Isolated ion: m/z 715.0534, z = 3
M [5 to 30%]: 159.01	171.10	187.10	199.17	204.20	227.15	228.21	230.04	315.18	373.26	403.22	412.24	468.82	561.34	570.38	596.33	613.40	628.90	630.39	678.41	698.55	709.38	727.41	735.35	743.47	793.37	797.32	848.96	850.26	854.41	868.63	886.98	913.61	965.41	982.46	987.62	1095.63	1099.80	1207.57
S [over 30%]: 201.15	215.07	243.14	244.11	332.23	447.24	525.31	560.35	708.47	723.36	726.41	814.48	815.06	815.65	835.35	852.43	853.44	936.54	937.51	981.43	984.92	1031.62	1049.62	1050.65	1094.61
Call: FHVQTLPLLLEEYIDQGK
Match probability: 0.99
Formula: C100H155N23O29 | Precursor error: +1.1 ppm | Bonds covered: 12 of 17 | Source protein: DSBA oxidoreductase (Nmar_1181, A9A5S2) | Protein positions: 113-130 | Species: Nitrosopumilus maritimus | Order not fixed by the main ion series: F1-T5, G17-K18
Interpreted peaks: y2 204.20; y3 332.23; y4 447.24; y5 560.35; y6 723.36; y7 852.43; y8 981.43; y9 1094.61; y10 1207.57; b5 613.40; b6 726.41; b7++ 412.24; b8 936.54; b8++ 468.82; b9 1049.62; b9++ 525.31; b14++ 848.96; y2-NH3 187.10; y3-NH3 315.18; b5-NH3 596.33; b6 isotope 727.41; y7 isotope 853.44; b8 isotope 937.51; y8 isotope 982.46; b9 isotope 1050.65; y9 isotope 1095.63

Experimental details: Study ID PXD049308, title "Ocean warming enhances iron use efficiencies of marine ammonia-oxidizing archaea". organism=Nitrosopumilus maritimus SCM1. Sample conditions: strain: SCM1; material: whole cells; medium: trace metal clean medium with 1 mM ammonia. Digestion: trypsin. Data were collected on Orbitrap Fusion. Low-resolution MS/MS; allow 0.5 m/z on fragment masses.